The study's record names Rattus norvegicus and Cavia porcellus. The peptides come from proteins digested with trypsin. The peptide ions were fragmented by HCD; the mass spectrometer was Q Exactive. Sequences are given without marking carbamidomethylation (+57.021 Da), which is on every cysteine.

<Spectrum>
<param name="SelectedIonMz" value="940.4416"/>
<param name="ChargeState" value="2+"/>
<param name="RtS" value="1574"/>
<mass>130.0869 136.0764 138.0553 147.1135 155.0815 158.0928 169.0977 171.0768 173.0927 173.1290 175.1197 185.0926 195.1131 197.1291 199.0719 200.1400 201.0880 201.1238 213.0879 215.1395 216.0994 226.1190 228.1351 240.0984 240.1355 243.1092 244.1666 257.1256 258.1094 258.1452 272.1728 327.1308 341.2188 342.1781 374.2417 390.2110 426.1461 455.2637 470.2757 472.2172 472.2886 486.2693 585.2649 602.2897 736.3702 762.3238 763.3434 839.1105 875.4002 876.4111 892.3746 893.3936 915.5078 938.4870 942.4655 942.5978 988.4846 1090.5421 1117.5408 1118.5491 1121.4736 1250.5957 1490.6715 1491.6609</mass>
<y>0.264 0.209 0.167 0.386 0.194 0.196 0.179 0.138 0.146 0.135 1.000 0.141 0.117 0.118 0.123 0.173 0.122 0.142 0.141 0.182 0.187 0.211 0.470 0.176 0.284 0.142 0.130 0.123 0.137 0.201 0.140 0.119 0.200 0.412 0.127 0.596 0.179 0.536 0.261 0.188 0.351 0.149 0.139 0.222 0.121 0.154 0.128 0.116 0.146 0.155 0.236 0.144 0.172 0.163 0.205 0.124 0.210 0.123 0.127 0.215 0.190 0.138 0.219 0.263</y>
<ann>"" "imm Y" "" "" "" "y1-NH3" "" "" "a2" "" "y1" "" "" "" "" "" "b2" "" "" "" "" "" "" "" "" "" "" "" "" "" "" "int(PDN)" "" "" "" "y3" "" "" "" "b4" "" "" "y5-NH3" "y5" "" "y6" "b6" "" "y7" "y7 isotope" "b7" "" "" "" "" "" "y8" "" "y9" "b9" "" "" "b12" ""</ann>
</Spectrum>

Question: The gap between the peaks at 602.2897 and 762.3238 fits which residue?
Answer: A residue mass of 160.0306, that of cysteine (C) with carbamidomethylation, matches the observed gap of 160.0341.

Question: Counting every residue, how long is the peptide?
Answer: Residues: 15.

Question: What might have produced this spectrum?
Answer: AERDQYELLCPDNTR
Chance of being right: 0.99